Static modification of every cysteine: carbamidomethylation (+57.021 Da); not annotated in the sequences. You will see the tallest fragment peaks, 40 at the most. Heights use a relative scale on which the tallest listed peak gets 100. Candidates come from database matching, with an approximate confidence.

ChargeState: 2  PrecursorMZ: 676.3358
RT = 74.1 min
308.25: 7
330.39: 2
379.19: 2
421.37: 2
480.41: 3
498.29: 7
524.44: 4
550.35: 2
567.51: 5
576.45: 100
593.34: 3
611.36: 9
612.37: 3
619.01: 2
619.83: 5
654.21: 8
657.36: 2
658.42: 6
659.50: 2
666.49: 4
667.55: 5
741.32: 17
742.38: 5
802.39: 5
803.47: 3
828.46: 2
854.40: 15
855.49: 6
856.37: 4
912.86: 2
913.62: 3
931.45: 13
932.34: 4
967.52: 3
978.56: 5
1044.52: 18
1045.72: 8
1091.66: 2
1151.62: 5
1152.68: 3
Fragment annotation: y3 +FGR at 379.19; y5 +CD at 654.21; y6 +S at 741.32; y7 +L at 854.40; y8 +L at 967.52; y10 +PS at 1151.62; y10++ at 576.45; y11++ +S at 619.83; b5 at 498.29; b6 +L at 611.36; b5-H2O at 480.41; b6-H2O at 593.34; b6 iso1 at 612.37; y6 iso1 at 742.38; y7 iso1 at 855.49; y10 iso1 at 1152.68
ID: ISPSLLSCDFGR
Confidence: very high, 99%
Mods: only the fixed ones
Chemical formula: C58H94N16O19S
Precursor error: -2.3 ppm
Share of listed intensity explained: 63%
Bond coverage: 7 of 11
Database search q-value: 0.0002
From protein: Ribulose-phosphate 3-epimerase (rpe, Q1CYV1)
Taxon: Myxococcus xanthus
Neutral mass: 1350.657 Da

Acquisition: The sample analysed here came from Myxococcus xanthus DK 1622. Sample conditions: strain: DK1622; material: colony cells from interaction zone; medium: CTT agar (1.5%); pairing: wild type with wild type (non-boundary); genotype: wild type. Protease for the digest: trypsin. Fragmentation: CID; instrument: LTQ Orbitrap Velos. Fragments were measured at unit resolution, so match them within 0.5 m/z.